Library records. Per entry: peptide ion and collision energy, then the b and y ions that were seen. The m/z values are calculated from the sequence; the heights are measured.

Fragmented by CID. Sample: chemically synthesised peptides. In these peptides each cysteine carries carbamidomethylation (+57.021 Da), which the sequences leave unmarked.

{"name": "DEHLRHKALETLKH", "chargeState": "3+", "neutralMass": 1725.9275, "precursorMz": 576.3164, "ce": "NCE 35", "peakList": {"382.136": [200, "b3"],"394.694": [100, "b6++"],"397.256": [100, "y3"],"458.741": [900, "b7++"],"470.285": [400, "y8++"],"494.260": [800, "b8++"],"495.220": [600, "b4"],"498.303": [400, "y4"],"538.814": [800, "y9++"],"550.802": [900, "b9++"],"615.323": [500, "b10++"],"616.865": [300, "y10++"],"627.346": [200, "y5"],"651.321": [300, "b5"],"665.847": [600, "b11++"],"673.407": [400, "y11++"],"722.389": [4199, "b12++"],"740.430": [400, "y6"],"741.936": [400, "y12++"],"786.436": [10000, "b13++"],"788.380": [500, "b6"],"811.467": [500, "y7"],"916.475": [200, "b7"]}}

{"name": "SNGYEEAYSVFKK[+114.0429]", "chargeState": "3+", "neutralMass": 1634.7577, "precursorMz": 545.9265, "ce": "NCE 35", "peakList": {"202.082": [1300, "b2"],"259.104": [400, "b3"],"261.156": [1200, "y1"],"268.663": [400, "y3++"],"318.197": [1100, "y4++"],"361.713": [2400, "y5++"],"389.251": [1600, "y2"],"422.167": [700, "b4"],"443.245": [1700, "y6++"],"478.764": [1600, "y7++"],"536.319": [10000, "y3"],"551.210": [200, "b5"],"607.806": [3201, "y9++"],"635.388": [2800, "y4"],"680.252": [900, "b6"],"688.312": [400, "b12++"],"689.338": [2300, "y10++"],"717.849": [7202, "y11++"],"722.420": [4099, "y5"],"751.289": [2000, "b7"],"774.870": [600, "y12++"],"885.483": [400, "y6"],"914.353": [700, "b8"],"956.520": [100, "y7"],"1001.385": [500, "b9"],"1100.453": [100, "b10"]}}

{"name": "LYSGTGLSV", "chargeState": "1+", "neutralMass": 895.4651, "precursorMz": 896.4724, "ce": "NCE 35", "peakList": {"421.208": [323, "b4"],"476.271": [1290, "y5"],"522.256": [1290, "b5"],"533.293": [2903, "y6"],"579.277": [2258, "b6"],"620.325": [10000, "y7"],"692.361": [9678, "b7"],"779.393": [8066, "b8"],"783.388": [1290, "y8"]}}